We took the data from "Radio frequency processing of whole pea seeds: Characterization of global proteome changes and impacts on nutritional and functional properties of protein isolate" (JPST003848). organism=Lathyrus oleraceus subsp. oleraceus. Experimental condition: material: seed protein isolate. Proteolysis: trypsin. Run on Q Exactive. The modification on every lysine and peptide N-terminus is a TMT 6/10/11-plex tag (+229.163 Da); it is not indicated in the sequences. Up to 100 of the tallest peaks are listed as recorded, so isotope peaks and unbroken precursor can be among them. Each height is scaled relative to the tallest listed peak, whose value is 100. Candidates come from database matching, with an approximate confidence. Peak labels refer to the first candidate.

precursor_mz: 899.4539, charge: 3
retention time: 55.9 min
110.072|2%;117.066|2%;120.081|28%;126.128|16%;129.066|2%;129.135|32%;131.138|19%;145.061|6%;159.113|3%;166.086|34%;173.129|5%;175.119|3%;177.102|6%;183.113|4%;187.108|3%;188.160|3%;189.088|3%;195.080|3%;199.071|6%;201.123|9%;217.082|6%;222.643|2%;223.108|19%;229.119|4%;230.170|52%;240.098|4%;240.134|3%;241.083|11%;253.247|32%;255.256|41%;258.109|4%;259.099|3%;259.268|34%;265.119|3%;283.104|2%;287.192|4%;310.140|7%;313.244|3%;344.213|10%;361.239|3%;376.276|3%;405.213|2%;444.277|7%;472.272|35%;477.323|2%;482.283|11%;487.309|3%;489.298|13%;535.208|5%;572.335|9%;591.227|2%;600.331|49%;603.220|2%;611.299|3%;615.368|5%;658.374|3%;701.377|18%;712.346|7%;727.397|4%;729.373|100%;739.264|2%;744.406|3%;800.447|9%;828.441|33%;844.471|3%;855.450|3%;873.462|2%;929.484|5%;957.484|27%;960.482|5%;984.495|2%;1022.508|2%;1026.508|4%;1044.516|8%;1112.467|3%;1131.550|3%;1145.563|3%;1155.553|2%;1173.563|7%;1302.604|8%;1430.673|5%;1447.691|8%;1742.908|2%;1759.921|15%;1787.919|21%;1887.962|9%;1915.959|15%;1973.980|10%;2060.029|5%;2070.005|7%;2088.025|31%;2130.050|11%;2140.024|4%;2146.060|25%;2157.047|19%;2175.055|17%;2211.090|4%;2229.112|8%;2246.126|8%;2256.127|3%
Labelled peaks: 117.066 [int SG-28] | 120.081 [immonium F] | 126.128 [tag reporter] | 129.135 [tag reporter] | 131.138 [tag reporter] | 145.061 [int SG] | 159.113 [int SV-28] | 166.086 [y1] | 173.129 [int LS-28] | 183.113 [int LS-18] | 187.108 [int SV] | 189.088 [int ES-28] | 199.071 [int ES-18] | 201.123 [int LS] | 217.082 [int ES] | 223.108 [y2] | 229.119 [int EV] | 230.170 [intact tag] | 240.098 [int QE-18] | 258.109 [int QE] | 287.192 [b1] | 310.140 [y3] | 344.213 [b2] | 405.213 [y4-18] | 444.277 [a3] | 472.272 [b3] | 487.309 [int KE] | 572.335 [a4] | 600.331 [b4] | 615.368 [int EQK] | 658.374 [int KEGN] | 701.377 [a5] | 712.346 [b5-17] | 729.373 [b5] | 744.406 [int EEQK] | 800.447 [a6] | 828.441 [b6] | 929.484 [a7] | 957.484 [b7] | 984.495 [y16^2] | 1026.508 [b8-18] | 1044.516 [b8] | 1145.563 [a9] | 1155.553 [b9-18] | 1173.563 [b9] | 1302.604 [b10] | 1430.673 [b11] | 1759.921 [a12] | 1787.919 [b12] | 1973.980 [b14] | 2060.029 [a15] | 2070.005 [b15-18] | 2088.025 [b15] | 2157.047 [b16-18] | 2175.055 [b16] | 2256.127 [b17-18]
Hits: {"GGQQEVESEEQKEGNSVLSGF": 0.99}
Modified residues: only the fixed ones
Formula: C108[13C]8H184N28[15N]2O43
Calculated monoisotopic mass: 2695.3343 Da
Precursor error: +2.1 ppm
Cleavages seen: 18 of 20
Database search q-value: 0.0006
Protein match: Cupin type-1 domain-containing protein (KIW84_061704, A0A9D4W4Y0)
Residues: 220-240
Cleavage: one end was not made by the enzyme
Stretches of unproven order: E13-G14, V17-L18